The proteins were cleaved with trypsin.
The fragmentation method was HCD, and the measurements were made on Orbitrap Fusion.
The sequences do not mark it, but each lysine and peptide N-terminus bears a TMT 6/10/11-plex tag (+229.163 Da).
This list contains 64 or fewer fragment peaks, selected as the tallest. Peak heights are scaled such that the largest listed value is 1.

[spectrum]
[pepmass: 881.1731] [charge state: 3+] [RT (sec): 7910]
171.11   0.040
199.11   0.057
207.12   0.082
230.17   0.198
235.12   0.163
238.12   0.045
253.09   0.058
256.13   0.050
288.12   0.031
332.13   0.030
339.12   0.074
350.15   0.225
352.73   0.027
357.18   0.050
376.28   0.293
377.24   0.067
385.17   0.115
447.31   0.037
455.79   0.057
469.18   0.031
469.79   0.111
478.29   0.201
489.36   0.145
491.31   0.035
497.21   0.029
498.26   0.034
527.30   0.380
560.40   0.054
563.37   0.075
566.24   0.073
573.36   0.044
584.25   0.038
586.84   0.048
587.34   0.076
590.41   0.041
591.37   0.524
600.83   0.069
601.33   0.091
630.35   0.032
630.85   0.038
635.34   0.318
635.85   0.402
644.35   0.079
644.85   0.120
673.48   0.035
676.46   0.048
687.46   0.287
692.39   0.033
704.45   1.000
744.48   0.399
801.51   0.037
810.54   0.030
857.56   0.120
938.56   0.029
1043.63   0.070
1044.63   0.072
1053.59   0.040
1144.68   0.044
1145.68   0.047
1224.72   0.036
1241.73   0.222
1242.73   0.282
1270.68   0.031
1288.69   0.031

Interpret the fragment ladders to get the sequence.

For precursor m/z 881.1731 and charge 3+: neutral mass 2640.497 Da.

y series from the C-terminal end, starting value H2O + H+ (19.018):
y1 376.28: +357.26 = K(+229.16)
y2 489.36: +113.08 = L/I
y3 590.41: +101.05 = T
y4 687.46: +97.05 = P
y5 744.48: +57.02 = G
y6 857.56: +113.08 = L/I
y ion 1043.63: +186.07 = a gap that could be W, or A + D, or E + G
y ion 1144.68: +101.05 = T
y ion 1241.73: +97.05 = P
From the last y ion up to MH+: 1399.77 = a gap, left open

b series (read from the N-terminus; start 1.007, a proton):
b1 377.24: +376.23 = F with the terminal +229.16
b2 478.29: +101.05 = T
b3 591.37: +113.08 = L/I
b4 704.45: +113.08 = L/I
b5 801.51: +97.06 = P
b6 938.56: +137.05 = H
b7 1053.59: +115.03 = D

Joining the ladders at b 1053.59 and y 1241.73: 347.19 = a gap, left open

The steps fix FTLLPHD{347.19}PT{186.07}LGPTLK, where a mass stands for residues that they leave open. Any L could be I.

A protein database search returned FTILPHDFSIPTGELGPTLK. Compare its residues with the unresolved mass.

- FSI: calculated 347.185, observed 347.19
- GE: calculated 186.064, observed 186.07
The whole peptide comes to 2640.493 Da, against 2640.497 measured.

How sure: 99%
Annotated peaks: {"171.11": "int(LG)", "199.11": "int(PT)", "207.12": "int(PH-CO)", "230.17": "whole tag", "235.12": "int(PH)", "238.12": "int(PTG-H2O)", "253.09": "int(HD)", "256.13": "int(PTG)", "288.12": "int(TGE)", "350.15": "int(PHD)", "357.18": "int(GELG)", "376.28": "y1+", "377.24": "b1+", "385.17": "int(PTGE)", "469.79": "b6++", "478.29": "b2+", "489.36": "y2+", "497.21": "int(PHDF)", "498.26": "int(PTGEL)", "527.30": "b7++", "563.37": "a3+", "573.36": "b3-H2O+", "584.25": "int(PHDFS)", "590.41": "y3+", "591.37": "b3+", "600.83": "b8++", "601.33": "b8++ 13C", "635.34": "b9-H2O++", "635.85": "b9-H2O++ 13C", "644.35": "b9++", "644.85": "b9++ 13C", "676.46": "a4+", "687.46": "y4+", "704.45": "b4+", "744.48": "y5+", "801.51": "b5+", "857.56": "y6+", "938.56": "b6+", "1043.63": "y8+", "1044.63": "y8+ 13C", "1053.59": "b7+", "1144.68": "y9+", "1145.68": "y9+ 13C", "1241.73": "y10+", "1242.73": "y10+ 13C"}